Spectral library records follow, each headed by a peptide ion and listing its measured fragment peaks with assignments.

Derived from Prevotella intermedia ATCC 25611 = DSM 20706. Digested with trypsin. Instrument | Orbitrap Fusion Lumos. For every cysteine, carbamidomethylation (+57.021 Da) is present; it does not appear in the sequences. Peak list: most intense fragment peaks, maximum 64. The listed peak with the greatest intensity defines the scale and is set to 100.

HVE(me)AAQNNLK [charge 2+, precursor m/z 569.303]
84.080=21 = imm(K-NH3)
86.096=14 = imm(L/I)
110.067=6
110.071=72 = imm(H)
123.042=7
129.102=39 = y1-H2O
130.086=22 = y1-NH3
131.884=6
136.039=22
143.081=20 = internal AA
147.112=34 = y1
153.066=9
154.049=50
162.308=8
164.118=9
171.076=12
175.118=10
178.246=16
186.340=7
189.086=7
194.557=8
209.139=100 = a2
218.048=15
235.075=47
237.135=60 = b2
246.156=8
249.134=10
260.196=12 = y2
263.922=9
276.736=8
277.085=11
285.320=9
293.901=9
300.118=8
302.999=8
362.182=18 = b3-H2O
372.987=7
374.239=9 = y3
380.192=12 = b3
424.307=8
446.254=8
482.265=9
488.280=9 = y4
514.242=21
514.745=25
537.761=16
560.307=9
561.312=12
561.817=22
608.231=8
687.376=26 = y6
758.417=14 = y7
774.409=25
775.406=40
879.412=10
884.450=13 = y8-NH3
886.447=11
890.420=22
901.472=76 = y8
903.456=35
904.449=46
1000.542=13 = y9
1001.545=23
1009.497=9
Match confidence: 0.90

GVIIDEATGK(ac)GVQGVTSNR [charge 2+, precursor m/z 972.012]
105.106=3
116.187=3
118.313=3
126.091=3 = imm(K(ac)-NH3)
129.102=9 = a2
142.690=6
157.097=10 = b2
157.833=4
165.581=5
175.118=14 = y1
199.180=6
202.107=21
206.338=5
225.159=13
226.438=5
228.134=9 = internal GK(ac)
229.117=6 = internal ID
241.031=5
245.077=9 = internal DE
270.181=66 = b3
289.162=11 = y2
316.112=10 = internal DEA
319.148=7
342.202=12 = internal IID
358.159=7 = internal IDE
376.193=21 = y3
385.209=7
399.150=5
401.166=10
432.228=6
456.567=5
477.240=59 = y4
490.575=6
499.297=7
514.250=10
570.269=7
585.291=8
627.335=7 = b6
633.330=67 = y6
686.332=7
687.215=6
742.426=10
761.388=51 = y7
860.456=18 = y8
917.477=100 = y9
1063.469=7
1087.586=29 = y10
1144.602=90 = y11
1228.637=10
1245.649=77 = y12
1248.636=8
1298.677=7 = y13-H2O
1316.686=53 = y13
1317.689=60 = y13 iso1
1427.706=11
1428.727=8
1445.725=28 = y14
1446.731=32 = y14 iso1
1542.736=8 = y15-H2O
1543.728=9 = y15-NH3
1560.755=48 = y15
1561.756=57 = y15 iso1
1673.839=16 = y16
Match confidence: 0.90